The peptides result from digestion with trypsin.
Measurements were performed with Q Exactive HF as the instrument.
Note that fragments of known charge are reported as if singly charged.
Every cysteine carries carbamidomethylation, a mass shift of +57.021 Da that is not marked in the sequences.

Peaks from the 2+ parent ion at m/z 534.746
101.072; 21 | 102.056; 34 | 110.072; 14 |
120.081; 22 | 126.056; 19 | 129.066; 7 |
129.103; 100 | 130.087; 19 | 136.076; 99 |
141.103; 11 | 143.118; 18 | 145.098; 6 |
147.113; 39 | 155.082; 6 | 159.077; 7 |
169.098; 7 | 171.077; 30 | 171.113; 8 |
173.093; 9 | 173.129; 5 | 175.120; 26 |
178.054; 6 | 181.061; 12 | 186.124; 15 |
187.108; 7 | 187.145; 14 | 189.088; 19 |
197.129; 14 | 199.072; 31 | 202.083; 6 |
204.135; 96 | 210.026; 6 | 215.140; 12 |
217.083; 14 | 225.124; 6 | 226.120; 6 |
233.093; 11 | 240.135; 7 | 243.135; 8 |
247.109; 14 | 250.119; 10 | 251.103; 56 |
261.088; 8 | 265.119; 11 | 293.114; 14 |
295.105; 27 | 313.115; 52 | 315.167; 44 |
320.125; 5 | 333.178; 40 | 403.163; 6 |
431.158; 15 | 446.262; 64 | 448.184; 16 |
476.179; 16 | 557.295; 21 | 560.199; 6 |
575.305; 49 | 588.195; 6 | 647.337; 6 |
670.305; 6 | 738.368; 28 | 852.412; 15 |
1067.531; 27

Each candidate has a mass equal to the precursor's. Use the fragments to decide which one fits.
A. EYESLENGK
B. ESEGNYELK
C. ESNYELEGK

Candidate C: ESNYELEGK. b and y ions that find a matching peak: 4 for A, 3 for B and 8 for C.

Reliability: high, 99%
Peak annotations: 102.056: a1, 129.103: y1-H2O, 130.087: y1-NH3, 136.076: imm(Y), 147.113: y1, 186.124: y2-H2O, 187.108: y2-NH3, 189.088: a2, 199.072: b2-H2O, 202.083: internal SN, 204.135: y2, 215.140: internal EL-CO, 217.083: b2, 225.124: internal EL-H2O, 243.135: internal EL, 265.119: internal YE-CO, 293.114: internal YE, 313.115: b3-H2O, 315.167: y3-H2O, 333.178: y3, 446.262: y4, 476.179: b4-H2O, 557.295: y5-H2O, 575.305: y5, 738.368: y6, 852.412: y7